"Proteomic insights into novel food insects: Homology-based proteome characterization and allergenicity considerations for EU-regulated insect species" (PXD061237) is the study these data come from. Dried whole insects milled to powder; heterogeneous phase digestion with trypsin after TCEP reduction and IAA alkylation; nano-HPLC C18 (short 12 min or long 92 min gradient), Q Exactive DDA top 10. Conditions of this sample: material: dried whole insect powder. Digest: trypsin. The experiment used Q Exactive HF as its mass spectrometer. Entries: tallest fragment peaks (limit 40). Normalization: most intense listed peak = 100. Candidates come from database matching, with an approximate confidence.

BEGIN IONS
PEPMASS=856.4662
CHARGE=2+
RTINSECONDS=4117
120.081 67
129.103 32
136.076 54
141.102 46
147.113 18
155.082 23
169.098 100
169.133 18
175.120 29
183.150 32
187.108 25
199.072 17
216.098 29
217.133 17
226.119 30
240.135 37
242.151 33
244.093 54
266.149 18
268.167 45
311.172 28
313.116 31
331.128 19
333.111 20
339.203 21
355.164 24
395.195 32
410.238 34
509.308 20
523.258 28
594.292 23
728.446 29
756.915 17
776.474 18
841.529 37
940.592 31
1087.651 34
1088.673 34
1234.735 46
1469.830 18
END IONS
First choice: (+57.02)-GESFFFVLQQLLAR [uncertain] / GE(+57.02)SFFFVLQQLLAR [outside chance]
Positional isomers that this scan does not fully resolve.
Matched peaks (best match):
120.081: Imm-F
175.120: y1
216.098: a2
244.093: b2
313.116: b3-H2O
331.128: b3
728.446: y6
841.529: y7
940.592: y8
1234.735: y10